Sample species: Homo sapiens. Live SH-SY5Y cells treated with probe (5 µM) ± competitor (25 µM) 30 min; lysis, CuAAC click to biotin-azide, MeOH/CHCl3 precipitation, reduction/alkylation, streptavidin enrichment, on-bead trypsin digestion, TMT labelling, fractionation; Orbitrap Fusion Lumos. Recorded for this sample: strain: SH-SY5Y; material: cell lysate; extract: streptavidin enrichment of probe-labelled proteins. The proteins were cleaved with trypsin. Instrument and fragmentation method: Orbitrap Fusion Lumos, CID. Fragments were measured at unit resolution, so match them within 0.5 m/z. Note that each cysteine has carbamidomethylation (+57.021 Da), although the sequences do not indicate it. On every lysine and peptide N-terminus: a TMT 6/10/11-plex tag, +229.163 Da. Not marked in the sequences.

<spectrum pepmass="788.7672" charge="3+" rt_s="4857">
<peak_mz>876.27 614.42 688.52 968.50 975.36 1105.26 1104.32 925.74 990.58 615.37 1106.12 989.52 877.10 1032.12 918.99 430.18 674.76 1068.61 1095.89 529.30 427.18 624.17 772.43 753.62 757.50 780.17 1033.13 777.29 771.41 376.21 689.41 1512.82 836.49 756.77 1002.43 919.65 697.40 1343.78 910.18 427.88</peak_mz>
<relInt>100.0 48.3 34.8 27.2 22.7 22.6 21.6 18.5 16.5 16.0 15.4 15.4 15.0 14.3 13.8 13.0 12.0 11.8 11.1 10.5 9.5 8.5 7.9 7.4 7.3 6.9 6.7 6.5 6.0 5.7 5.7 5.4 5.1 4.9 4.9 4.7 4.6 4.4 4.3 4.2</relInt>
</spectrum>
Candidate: AEVPARPAPQEPYDVVLQR (99%)
Chemical formula: C103[13C]4H171N28[15N]O31 | Theoretical neutral mass: 2363.2800 Da | Bonds covered: 10 of 18 | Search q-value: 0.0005 | Protein match: Membrane-associated guanylate kinase, WW and PDZ domain-containing protein 3 (MAGI3, Q5TCQ9) | Order not fixed by the main ion series: A1-E2, P4-A5, P7-A8, P9-E11, P12-D14, L17-Q18
Ion assignments:
mz,ion
427.18,b6++
430.18,b2+
529.30,b3+
614.42,y5+
615.37,y5+ iso1
624.17,b10++ or y10++
688.52,b11++
697.40,b5+
756.77,y13++
836.49,b6-NH3+
876.27,b14++
918.99,y16++
925.74,b15++
968.50,y17++
975.36,b16++
989.52,y8+
1095.89,b18++
1343.78,y11+